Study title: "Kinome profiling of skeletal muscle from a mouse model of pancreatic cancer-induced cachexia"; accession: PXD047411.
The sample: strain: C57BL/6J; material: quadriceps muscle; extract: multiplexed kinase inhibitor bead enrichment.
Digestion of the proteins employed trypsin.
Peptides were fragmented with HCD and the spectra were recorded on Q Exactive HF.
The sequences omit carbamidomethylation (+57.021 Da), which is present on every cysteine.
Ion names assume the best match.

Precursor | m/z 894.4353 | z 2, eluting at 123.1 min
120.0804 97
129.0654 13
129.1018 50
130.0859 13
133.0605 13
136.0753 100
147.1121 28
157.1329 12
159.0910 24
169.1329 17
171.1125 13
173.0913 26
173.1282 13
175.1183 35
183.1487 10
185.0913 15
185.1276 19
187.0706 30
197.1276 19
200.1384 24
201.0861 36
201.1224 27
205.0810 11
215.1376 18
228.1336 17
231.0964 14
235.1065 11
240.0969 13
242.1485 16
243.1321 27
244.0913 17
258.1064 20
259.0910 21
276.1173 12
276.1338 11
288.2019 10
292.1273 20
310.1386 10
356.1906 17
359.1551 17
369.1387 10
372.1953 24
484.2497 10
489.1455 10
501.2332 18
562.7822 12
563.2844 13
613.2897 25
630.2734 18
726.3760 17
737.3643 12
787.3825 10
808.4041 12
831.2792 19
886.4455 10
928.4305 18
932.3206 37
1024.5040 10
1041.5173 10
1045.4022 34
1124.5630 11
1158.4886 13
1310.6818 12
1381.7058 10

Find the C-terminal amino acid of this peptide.
Glycine (G)

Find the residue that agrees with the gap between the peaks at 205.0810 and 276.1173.
The gap is 71.0363, which matches alanine (A), residue mass 71.0371.

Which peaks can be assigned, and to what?
205.0810 y2
276.1173 y3
228.1336 b2
356.1906 b3
484.2497 b4
613.2897 b5
726.3760 b6
928.4305 b8
1041.5173 b9
187.0706 y2-18
258.1064 y3-18
1124.5630 b10-18
200.1384 a2

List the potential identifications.
NLQQEISDLTEQIAEG (99%)

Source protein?
Myosin-2 (Myh2, G3UW82), residues 1511 to 1526 (not unique: other genes encoding it, 3).